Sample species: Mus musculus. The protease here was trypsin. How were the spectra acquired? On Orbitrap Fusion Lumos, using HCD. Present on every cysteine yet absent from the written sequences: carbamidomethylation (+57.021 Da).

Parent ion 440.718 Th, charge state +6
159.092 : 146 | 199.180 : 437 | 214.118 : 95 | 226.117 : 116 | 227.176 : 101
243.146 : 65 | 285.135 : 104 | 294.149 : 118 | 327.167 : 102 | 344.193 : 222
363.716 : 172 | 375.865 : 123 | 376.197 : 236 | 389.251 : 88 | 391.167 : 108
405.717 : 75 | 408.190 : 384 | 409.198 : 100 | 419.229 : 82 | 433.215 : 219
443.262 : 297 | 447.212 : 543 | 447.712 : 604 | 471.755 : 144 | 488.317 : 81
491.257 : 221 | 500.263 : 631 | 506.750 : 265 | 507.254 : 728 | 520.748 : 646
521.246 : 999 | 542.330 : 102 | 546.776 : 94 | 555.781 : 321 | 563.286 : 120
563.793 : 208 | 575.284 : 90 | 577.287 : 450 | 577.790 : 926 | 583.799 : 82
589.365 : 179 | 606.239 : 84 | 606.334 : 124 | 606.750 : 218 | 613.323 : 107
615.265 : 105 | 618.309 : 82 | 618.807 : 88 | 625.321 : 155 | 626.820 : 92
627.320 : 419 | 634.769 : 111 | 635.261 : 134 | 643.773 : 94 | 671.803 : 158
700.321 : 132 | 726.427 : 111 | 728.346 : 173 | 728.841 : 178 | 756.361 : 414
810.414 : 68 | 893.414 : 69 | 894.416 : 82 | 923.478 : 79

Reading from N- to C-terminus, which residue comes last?
That is lysine (K).

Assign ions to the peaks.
[(389.251, "y(3) +NKK"), (488.317, "y(4) +V"), (589.365, "y(5) +T"), (726.427, "y(6) +H"), (363.716, "y(6)^2"), (471.755, "y(8)^2 +SE"), (500.263, "y(9)^2 +G"), (227.176, "b(2) +LI"), (923.478, "b(7)"), (583.799, "b(9)^2 +WG"), (627.320, "b(10)^2 +S"), (728.346, "b(12)^2 +SD"), (419.229, "y(7)-18^2"), (491.257, "y(9)-18^2"), (555.781, "y(10)-17^2"), (728.841, "y(14)-17^2"), (546.776, "b(8)-17^2"), (575.284, "b(9)-17^2"), (618.309, "b(10)-18^2"), (618.807, "b(10)-17^2"), (199.180, "a(2)"), (443.262, "int(TVNK)"), (159.092, "imm(W)")]

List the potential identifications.
LIQFHFHWGSSDGQGSEHTVNKK
Certainty: 0.99

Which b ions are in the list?
b2, b7, b9, b10 and b12.

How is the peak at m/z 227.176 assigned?
m/z 227.176, ion b(2), the first 2 residues (LI), charge 1+.

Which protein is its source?
Carbonic anhydrase 2 (Ca2, P00920), residues 90 to 112 (other genes whose proteins hold it: 1).